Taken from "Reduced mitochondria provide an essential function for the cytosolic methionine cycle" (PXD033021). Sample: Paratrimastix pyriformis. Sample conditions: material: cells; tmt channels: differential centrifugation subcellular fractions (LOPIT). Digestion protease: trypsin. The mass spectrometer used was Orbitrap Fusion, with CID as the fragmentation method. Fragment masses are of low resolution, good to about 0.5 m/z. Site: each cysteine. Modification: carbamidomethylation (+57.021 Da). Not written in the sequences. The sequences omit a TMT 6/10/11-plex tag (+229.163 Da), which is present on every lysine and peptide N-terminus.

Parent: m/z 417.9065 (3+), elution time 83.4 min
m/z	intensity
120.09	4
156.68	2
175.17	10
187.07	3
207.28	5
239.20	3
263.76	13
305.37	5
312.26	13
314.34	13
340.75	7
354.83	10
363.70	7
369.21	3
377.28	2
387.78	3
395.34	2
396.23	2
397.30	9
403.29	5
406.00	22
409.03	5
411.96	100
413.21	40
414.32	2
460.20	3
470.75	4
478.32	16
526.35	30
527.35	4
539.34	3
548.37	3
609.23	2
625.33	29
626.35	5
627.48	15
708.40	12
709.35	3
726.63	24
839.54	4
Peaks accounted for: y1+ 175.17, y2+ 312.26, y2++ 156.68, y3++ 207.28, y4+ 526.35, y4++ 263.76, y5+ 627.48, y5++ 314.34, y6++ 387.78, b1+ 377.28, b2+ 478.32, b3+ 625.33, b4+ 726.63, b4++ 363.70, b5+ 839.54, b6++ 470.75, b7++ 539.34, y3-NH3+ 396.23, b4-H2O+ 708.40, b4-H2O++ 354.83, parent-H2O+++ 411.96, imm. F 120.09, y4+ isotope 527.35, b3+ isotope 626.35, b4-H2O+ isotope 709.35
Peptide matches:
  FTFTLTHR - firm, 99%
Mods: only the fixed ones
Molecular formula: C56[13C]4H91N14[15N]O14
Calculated monoisotopic mass: 1250.6974 Da
Intensity explained: 75%